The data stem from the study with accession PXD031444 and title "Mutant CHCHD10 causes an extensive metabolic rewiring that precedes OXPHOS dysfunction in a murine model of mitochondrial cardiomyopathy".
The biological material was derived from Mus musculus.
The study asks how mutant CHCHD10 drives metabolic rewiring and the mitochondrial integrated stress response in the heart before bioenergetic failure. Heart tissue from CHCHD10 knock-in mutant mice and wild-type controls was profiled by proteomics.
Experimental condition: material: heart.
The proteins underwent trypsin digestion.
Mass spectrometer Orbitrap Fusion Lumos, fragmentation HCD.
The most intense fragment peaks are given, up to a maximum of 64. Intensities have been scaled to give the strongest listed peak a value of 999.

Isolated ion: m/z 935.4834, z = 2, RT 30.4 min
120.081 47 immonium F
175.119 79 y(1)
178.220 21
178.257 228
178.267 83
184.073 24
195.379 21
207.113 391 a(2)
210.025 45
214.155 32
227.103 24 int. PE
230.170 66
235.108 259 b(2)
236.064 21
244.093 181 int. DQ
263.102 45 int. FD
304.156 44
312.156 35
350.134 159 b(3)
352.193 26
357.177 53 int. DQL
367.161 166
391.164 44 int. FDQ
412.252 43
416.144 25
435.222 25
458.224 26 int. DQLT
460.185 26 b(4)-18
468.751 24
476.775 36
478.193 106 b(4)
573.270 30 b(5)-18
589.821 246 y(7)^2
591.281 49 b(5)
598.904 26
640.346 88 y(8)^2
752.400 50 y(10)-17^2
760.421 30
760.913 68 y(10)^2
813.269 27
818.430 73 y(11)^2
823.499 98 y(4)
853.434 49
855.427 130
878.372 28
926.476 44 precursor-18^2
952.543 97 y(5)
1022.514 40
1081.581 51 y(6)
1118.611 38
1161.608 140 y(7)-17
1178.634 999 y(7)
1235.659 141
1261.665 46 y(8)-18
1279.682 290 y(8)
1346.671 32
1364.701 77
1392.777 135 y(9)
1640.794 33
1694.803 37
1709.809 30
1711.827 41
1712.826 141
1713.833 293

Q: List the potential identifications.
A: SFDQLTPEESK[+304.2071]ER (prob. 99%)